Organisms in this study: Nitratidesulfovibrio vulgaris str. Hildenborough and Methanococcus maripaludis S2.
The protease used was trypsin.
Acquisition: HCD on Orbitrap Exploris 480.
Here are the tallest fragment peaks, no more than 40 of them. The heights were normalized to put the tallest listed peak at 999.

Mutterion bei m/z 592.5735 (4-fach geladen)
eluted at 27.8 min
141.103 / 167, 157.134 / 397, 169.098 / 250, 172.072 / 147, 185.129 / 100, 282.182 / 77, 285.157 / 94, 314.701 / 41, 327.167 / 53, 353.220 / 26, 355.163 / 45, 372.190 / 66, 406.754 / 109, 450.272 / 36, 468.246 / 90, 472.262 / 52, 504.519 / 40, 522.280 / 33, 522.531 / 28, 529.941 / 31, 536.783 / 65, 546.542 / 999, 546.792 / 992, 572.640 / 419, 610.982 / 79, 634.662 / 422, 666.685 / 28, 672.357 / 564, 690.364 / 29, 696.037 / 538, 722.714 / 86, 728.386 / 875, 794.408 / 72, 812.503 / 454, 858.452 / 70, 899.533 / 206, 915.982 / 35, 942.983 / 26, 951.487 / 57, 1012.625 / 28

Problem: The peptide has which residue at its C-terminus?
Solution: Arginine, written R.

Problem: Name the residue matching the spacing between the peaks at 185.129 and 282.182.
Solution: Taking the difference yields 97.053, in agreement with proline (P), residue mass 97.053.

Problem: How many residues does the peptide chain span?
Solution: The peptide has 20 residues.

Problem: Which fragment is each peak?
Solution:
m/z 314.701: y5++
m/z 472.262: y7++ +WE
m/z 536.783: y8++ +E
m/z 794.408: y12++
m/z 529.941: y12+++
m/z 858.452: y13++ +K
m/z 572.640: y13+++
m/z 610.982: y14+++ +D
m/z 951.487: y15++ +A
m/z 634.662: y15+++
m/z 696.037: y17+++ +AI
m/z 522.280: y17++++
m/z 728.386: y18+++ +P
m/z 546.542: y18++++
m/z 185.129: b2 +AL
m/z 282.182: b3 +P
m/z 353.220: b4 +A
m/z 942.983: y15-NH3++
m/z 157.134: a2
m/z 141.103: internal-PA-CO
m/z 169.098: internal-PA
m/z 468.246: internal-PAIAD
m/z 522.531: y17++++ iso1
m/z 546.792: y18++++ iso1

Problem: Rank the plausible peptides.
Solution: ALPAIADKPFRDEWETVRPR
How sure: 0.99
Likely co-fragmented peptide: GNLSPSQLLVR/2 at m/z 592.35, with b2 172.072, b3 285.157, b4 372.190, y7 812.503, y8 899.533, y9 1012.625